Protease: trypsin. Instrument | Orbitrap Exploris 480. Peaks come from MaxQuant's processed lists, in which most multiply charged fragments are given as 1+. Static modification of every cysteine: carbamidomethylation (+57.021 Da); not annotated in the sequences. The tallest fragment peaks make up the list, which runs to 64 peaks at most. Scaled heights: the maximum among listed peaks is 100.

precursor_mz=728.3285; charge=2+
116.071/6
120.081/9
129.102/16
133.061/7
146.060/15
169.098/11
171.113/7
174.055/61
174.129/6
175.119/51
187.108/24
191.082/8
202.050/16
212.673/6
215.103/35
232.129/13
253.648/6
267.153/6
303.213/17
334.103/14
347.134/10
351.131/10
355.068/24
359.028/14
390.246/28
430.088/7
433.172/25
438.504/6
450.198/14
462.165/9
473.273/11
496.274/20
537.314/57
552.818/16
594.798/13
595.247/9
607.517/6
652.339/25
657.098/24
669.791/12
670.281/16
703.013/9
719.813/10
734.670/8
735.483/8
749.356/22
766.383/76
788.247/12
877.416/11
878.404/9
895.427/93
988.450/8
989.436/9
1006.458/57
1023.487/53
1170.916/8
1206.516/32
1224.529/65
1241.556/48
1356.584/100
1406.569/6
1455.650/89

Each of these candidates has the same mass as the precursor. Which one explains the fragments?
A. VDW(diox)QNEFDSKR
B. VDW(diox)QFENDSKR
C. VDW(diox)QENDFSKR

Candidate C.

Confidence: 90%
Interpreted peaks:
m/z 175.119: y1+
m/z 303.213: y2+
m/z 390.246: y3+
m/z 537.314: y4+
m/z 652.339: y5+
m/z 766.383: y6+
m/z 895.427: y7+
m/z 1023.487: y8+
m/z 1241.556: y9+
m/z 1356.584: y10+
m/z 215.103: b2+
m/z 433.172: b3+
m/z 749.356: y6-NH3+
m/z 877.416: y7-H2O+
m/z 878.404: y7-NH3+
m/z 1006.458: y8-NH3+
m/z 1224.529: y9-NH3+
m/z 669.791: y10-H2O++
m/z 670.281: y10-NH3++
m/z 187.108: a2+
m/z 719.813: precursor-NH3++
m/z 1455.650: precursor+
m/z 334.103: int DW(diox)
m/z 347.134: int W(diox)Q
m/z 462.165: int DW(diox)Q
m/z 120.081: immonium F